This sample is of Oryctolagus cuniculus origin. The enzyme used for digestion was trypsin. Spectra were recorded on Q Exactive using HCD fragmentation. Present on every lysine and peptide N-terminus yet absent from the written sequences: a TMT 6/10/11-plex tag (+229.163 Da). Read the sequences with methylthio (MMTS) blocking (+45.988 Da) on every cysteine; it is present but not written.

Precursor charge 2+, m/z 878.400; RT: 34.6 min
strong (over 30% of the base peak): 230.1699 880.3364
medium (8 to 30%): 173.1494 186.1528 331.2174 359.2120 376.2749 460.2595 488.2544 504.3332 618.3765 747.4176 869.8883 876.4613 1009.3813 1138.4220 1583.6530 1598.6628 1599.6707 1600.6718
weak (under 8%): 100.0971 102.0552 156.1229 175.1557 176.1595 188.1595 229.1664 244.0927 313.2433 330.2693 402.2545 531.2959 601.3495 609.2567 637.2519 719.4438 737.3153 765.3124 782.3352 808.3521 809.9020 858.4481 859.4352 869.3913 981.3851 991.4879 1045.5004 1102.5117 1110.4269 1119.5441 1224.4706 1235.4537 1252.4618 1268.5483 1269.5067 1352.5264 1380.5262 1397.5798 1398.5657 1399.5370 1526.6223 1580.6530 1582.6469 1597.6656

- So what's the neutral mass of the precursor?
  The neutral mass is 1754.785 Da, from (m/z − 1.00728) × 2.

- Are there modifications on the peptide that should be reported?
  Negative.

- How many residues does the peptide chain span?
  It has 10 residues.

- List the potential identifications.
  * EECQDEENQK (secure, 99%)

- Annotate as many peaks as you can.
  imm E (102.0552), cleaved tag (230.1699), internal-QD (244.0927), a1 (331.2174), b1 (359.2120), y1 (376.2749), a2 (460.2595), b2 (488.2544), y2 (504.3332), y3-NH3 (601.3495), a3 (609.2567), y3 (618.3765), b3 (637.2519), a4 (737.3153), y4 (747.4176), b4 (765.3124), y5-H2O (858.4481), y5-NH3 (859.4352), precursor-H2O 2+ (869.3913), precursor-NH3 2+ (869.8883), y5 (876.4613), b5 (880.3364), a6 (981.3851), y6 (991.4879), b6 (1009.3813), y7-NH3 (1102.5117), a7 (1110.4269), y7 (1119.5441), b7 (1138.4220), a8 (1224.4706), b8 (1252.4618), y8 (1268.5483), a9 (1352.5264), b9 (1380.5262), y9 (1397.5798)